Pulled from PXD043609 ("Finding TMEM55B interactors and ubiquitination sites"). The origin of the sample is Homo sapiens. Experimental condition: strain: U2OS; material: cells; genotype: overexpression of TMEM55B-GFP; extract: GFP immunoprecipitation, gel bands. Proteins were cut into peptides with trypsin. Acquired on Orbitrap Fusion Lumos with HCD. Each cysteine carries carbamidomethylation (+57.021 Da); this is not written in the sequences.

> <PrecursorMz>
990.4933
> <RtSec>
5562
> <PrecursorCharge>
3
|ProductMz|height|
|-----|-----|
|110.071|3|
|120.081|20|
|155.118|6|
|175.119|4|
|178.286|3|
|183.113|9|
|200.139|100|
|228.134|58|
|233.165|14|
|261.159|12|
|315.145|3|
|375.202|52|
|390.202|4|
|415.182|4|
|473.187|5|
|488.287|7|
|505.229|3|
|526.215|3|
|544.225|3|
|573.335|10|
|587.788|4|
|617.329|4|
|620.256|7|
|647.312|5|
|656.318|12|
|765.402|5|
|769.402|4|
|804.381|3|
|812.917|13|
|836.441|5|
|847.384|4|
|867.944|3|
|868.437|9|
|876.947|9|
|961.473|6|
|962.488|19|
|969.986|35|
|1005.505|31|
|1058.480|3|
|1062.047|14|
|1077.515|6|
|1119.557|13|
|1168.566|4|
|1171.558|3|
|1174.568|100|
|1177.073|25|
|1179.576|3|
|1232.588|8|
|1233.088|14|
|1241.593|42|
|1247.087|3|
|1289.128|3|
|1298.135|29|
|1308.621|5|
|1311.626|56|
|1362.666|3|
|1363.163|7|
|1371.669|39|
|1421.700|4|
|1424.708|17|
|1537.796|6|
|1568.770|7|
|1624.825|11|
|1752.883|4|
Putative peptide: NIFLEDDLAWQSLIHPDSSNTPLSTR
ID confidence: secure, 99%
Precursor mass error: +0.5 ppm
Intensity explained: 92%
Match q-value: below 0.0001
Source protein: 1-phosphatidylinositol 3-phosphate 5-kinase (PIKFYVE, Q9Y2I7)
Residues: 263-288
Organism: Homo sapiens
Ions assigned: y1 +R 175.12; y5 573.34; y9 962.49; y10 +D 1077.52; y11 +P 1174.57; y11++ 587.79; y12 +H 1311.63; y12++ 656.32; y13 +I 1424.71; y14 +L 1537.80; y14++ 769.40; y15 +S 1624.83; y15++ 812.92; y16 +Q 1752.88; y16++ 876.95; y17++ +W 969.99; y18++ +A 1005.51; y19++ +L 1062.05; y20++ +D 1119.56; y21++ +D 1177.07; y22++ +E 1241.59; y23++ +L 1298.14; y24++ +F 1371.67; b2 +NI 228.13; b3 +F 375.20; b4 +L 488.29; b5 +E 617.33; b7 +DD 847.38; y12-H2O++ 647.31; y16-H2O++ 867.94; y16-NH3++ 868.44; y17-NH3++ 961.47; y21-NH3++ 1168.57; y22-H2O++ 1232.59; y22-NH3++ 1233.09; y23-H2O++ 1289.13; y24-H2O++ 1362.67; y24-NH3++ 1363.16; a2 200.14; internal IF-CO 233.17; internal IF 261.16; internal WQ 315.15; internal FLE 390.20; internal DDLA 415.18; internal LEDD 473.19; internal FLED 505.23; immonium H 110.07; immonium F 120.08